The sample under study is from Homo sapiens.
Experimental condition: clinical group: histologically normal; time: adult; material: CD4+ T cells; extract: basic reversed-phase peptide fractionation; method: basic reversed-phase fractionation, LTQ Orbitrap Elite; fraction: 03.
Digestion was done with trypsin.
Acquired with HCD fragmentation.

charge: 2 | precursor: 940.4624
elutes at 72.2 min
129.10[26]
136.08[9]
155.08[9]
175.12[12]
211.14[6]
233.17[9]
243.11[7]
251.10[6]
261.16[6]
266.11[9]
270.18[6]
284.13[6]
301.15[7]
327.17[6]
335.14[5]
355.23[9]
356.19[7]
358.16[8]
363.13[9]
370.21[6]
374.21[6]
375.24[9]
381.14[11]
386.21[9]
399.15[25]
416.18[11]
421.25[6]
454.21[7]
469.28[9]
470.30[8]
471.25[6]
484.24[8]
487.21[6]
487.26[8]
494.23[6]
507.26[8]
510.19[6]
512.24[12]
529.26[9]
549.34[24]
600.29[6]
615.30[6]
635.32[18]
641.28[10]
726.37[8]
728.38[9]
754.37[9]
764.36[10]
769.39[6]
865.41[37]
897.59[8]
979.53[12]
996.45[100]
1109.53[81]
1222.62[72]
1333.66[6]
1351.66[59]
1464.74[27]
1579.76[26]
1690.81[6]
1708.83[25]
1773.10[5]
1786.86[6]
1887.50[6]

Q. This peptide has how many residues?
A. Residue count: 15.

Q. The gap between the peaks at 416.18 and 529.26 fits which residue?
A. Observed 113.08, residue mass 113.08, matched to leucine or isoleucine (L/I).

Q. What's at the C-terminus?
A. It is arginine (R).

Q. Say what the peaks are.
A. y1 at 175.12, b2-NH3 at 284.13, b2 at 301.15, int EDL at 358.16, y3 at 375.24, b3-NH3 at 399.15, b3 at 416.18, int DLEL at 471.25, int EDLE at 487.21, int ELIM at 487.26, b4-NH3 at 512.24, b4 at 529.26, y5 at 635.32, b5-NH3 at 641.28, b6-NH3 at 754.37, y6 at 764.36, y7 at 865.41, y8 at 996.45, y9 at 1109.53, y10 at 1222.62, y11-H2O at 1333.66, y11 at 1351.66, y12 at 1464.74, y13 at 1579.76, y14-H2O at 1690.81, y14 at 1708.83

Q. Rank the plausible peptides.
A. {"[Carbamyl]-KEDLELIMTEMEISR": "99%"}

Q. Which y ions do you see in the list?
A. y1, y3, y5, y6, y7, y8, y9, y10, y11, y12, y13 and y14.

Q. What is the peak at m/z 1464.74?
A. You are looking at y12 at m/z 1464.74, which corresponds to the last 12 residues (LELIMTEMEISR), charge 1+.

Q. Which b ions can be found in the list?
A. b2, b3 and b4.